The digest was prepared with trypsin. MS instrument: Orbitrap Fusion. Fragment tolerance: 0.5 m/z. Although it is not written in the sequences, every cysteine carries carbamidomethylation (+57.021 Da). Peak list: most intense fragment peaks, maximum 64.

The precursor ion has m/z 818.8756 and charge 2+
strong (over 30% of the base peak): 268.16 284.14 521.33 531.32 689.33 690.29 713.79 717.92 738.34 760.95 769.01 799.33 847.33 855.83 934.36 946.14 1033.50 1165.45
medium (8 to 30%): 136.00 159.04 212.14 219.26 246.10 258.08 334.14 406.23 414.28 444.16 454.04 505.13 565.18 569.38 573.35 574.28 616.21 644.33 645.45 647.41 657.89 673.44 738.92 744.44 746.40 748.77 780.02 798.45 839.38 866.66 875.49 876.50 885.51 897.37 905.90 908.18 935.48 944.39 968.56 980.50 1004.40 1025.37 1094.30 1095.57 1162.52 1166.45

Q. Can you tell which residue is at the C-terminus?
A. Lysine, written K.

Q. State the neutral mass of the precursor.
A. (m/z − 1.00728) × 2 = 1635.737 Da.

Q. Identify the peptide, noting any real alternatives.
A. ITAWACSGTPADCVK
Reliability: almost certain

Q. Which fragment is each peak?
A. y6 689.33, b3-H2O 268.16, y8 847.33, y11 1165.45, y6 isotope 690.29, y4 521.33, y9 934.36, y11 isotope 1166.45, immonium W 159.04, a4 444.16, y10 1094.30, y3 406.23, a3 258.08, y2 246.10